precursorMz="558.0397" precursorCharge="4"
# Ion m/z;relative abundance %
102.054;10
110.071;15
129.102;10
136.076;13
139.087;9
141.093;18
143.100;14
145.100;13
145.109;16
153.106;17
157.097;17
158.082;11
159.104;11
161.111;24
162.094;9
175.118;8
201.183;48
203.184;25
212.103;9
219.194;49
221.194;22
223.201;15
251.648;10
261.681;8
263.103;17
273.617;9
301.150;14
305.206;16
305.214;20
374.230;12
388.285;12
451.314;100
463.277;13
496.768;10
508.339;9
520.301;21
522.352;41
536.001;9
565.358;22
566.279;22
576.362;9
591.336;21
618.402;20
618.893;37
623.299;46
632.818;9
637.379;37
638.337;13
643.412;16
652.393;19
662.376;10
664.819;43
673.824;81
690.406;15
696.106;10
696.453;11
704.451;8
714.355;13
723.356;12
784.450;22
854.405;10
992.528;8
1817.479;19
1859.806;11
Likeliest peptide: [iTRAQ8plex]-SQAAM[Oxidation]NAHNTVFDAK[iTRAQ8plex] [99%]
Neutral mass: 2228.130 Da
Residues the ladder does not order: S1-Q2, M5-H8
Peaks accounted for:
451.314,y1+
522.352,y2+
261.681,y2++
637.379,y3+
784.450,y4+
520.301,b2+
591.336,b3+
662.376,b4+
566.279,b8++
623.299,b9++
673.824,b10++
723.356,b11++
854.405,b13++
664.819,b10-H2O++
714.355,b11-H2O++
263.103,FD internal
110.071,imm(H)
305.214,whole tag

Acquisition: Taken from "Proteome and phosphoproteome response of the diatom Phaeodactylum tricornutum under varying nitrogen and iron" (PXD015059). Material from Phaeodactylum tricornutum was analysed. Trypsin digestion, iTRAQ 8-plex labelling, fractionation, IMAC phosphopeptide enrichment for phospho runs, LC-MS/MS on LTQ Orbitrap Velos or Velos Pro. Recorded for this sample: material: cells; fraction: fraction 1. Run on LTQ Orbitrap Velos.